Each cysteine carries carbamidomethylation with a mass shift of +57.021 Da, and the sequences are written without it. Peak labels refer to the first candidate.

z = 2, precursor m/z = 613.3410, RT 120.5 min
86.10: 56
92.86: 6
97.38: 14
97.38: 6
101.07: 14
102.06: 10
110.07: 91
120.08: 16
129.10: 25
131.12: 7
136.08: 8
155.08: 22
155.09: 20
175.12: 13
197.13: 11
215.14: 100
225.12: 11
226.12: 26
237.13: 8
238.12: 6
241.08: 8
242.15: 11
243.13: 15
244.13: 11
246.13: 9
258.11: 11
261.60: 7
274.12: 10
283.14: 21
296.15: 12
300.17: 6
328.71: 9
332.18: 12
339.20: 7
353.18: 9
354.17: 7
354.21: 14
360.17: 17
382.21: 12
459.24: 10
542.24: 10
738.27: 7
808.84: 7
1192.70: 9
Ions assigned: 215.14 is y2 +PV, 155.08 is b2 +PG, 226.12 is b3 +A, 283.14 is b4 +G, 382.21 is b5 +V, 542.24 is b6 +C, 197.13 is y2-H2O, 354.21 is a5, 86.10 is imm(L/I)
Top hit: PGAGVCIDKLPV (confident, 99%)
Modified residues: only the fixed ones; Precursor error: +11.3 ppm; Share of listed intensity explained: 38%; Backbone bonds with an ion: 6 of 11; Observed mass: 1224.667 Da; Order not shown by the fragments: P1-G2, I7-L10, P11-V12

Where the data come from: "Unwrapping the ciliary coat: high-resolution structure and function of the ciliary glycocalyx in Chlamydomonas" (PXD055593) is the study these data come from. Species: Chlamydomonas reinhardtii. Conditions of this sample: strain: M32; genotype: wild type; material: isolated cilia. Proteolytic enzyme: trypsin. Fragmentation was carried out by HCD, with Q Exactive HF as the instrument.